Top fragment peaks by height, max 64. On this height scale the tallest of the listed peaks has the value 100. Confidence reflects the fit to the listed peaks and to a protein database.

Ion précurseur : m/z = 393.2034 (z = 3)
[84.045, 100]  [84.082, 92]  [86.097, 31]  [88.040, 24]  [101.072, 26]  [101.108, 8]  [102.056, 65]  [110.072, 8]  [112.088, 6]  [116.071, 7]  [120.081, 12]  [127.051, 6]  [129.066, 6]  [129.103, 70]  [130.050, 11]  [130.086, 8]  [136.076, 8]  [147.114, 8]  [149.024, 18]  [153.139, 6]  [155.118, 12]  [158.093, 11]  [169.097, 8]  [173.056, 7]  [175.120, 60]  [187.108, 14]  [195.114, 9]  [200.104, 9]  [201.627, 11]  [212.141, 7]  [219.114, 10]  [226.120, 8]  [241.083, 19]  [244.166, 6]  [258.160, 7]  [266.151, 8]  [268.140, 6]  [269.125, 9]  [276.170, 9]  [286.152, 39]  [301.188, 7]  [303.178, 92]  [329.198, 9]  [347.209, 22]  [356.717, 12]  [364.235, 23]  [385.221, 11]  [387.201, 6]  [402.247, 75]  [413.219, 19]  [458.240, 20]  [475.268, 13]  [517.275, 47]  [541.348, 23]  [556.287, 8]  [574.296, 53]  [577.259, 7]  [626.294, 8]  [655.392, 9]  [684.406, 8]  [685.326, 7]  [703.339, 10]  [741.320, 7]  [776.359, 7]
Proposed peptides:
- KFAQEGDVQR (99%)
Mods: none | Formula: C50H80N16O17 | Monoisotopic mass: 1176.5887 Da | Precursor mass error: -0.3 ppm | Cleavages seen: 8 of 9 | Organism: Gibberella zeae | Precursor neutral mass: 1176.588 Da
Marked peaks: 175.120 (y1); 303.178 (y2); 402.247 (y3); 201.627 (y3++); 517.275 (y4); 574.296 (y5); 703.339 (y6); 276.170 (b2); 347.209 (b3); 475.268 (b4); 776.359 (b7); 158.093 (y1-NH3); 286.152 (y2-NH3); 385.221 (y3-NH3); 556.287 (y5-H2O); 685.326 (y6-H2O); 258.160 (b2-H2O); 329.198 (b3-H2O); 458.240 (b4-NH3); 101.108 (a1); 387.201 (prec-H2O+++); 173.056 (int. GD); 200.104 (int. AQ); 219.114 (int. FA); 84.045 (E-H2O immonium); 84.082 (K-NH3 immonium); 88.040 (D immonium); 101.072 (Q immonium); 102.056 (E immonium); 112.088 (R-NH3 immonium); 120.081 (F immonium)

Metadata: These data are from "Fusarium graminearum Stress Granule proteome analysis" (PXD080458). The sample comes from Fusarium graminearum. Stress granule-enriched fraction separated by SDS-PAGE; bands excised and trypsin digested; EASY-nLC-1000 with PepMap C18, 90 min gradient; Q Exactive, positive mode, data-dependent top-10 HCD. Sample details: extract: stress granule-enriched fraction. Proteins were digested with trypsin. Acquired on Q Exactive.